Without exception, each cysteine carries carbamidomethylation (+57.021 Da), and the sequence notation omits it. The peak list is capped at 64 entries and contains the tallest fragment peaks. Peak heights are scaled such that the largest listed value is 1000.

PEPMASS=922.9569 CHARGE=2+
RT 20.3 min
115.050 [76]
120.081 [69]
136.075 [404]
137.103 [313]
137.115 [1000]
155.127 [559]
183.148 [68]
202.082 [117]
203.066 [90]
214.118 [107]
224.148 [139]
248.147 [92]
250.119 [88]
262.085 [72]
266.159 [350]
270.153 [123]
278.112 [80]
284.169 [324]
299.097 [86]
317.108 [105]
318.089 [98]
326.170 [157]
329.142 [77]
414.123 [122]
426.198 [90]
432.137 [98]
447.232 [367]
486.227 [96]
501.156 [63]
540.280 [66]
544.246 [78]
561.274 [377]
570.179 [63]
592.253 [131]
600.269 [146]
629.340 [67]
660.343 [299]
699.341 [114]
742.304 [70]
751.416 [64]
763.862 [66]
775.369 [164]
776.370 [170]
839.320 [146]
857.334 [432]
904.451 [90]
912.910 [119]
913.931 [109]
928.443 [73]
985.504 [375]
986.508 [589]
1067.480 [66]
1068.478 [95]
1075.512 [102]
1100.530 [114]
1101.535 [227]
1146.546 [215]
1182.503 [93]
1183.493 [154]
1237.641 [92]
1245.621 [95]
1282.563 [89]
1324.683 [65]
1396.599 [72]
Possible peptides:
  K[Label:13C(6)15N(2)]TCTTVAFTQVNSEDK[Label:13C(6)15N(2)], 90%
Mods: a heavy SILAC label on K1 and a heavy SILAC label on K16
Chemical formula: C64[13C]12H125N17[15N]4O29S
Share of listed intensity explained: 23%
Bonds covered: 8 of 15
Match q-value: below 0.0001
Organism: Homo sapiens
Order taken from the database: K1-V6, T9-Q10, S13-E14
Peak assignments: [(137.12, "y1-18"), (155.13, "y1"), (1146.55, "y10"), (600.27, "y5"), (270.15, "y2"), (699.34, "y6"), (1075.51, "y9"), (486.23, "y4"), (928.44, "y8"), (120.08, "imm. F")]

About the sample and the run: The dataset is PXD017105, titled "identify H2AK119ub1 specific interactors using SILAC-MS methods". Sampled organism(s): Homo sapiens. Recorded for this sample: strain: HEK293T; material: nuclear extract pull-down; extract: mononucleosome pull-down, in-gel digest; bait: H2AK119ub1 mononucleosome and unmodified H2A mononucleosome mixed. Cleaved with trypsin. Which instrument and fragmentation? Q Exactive and HCD.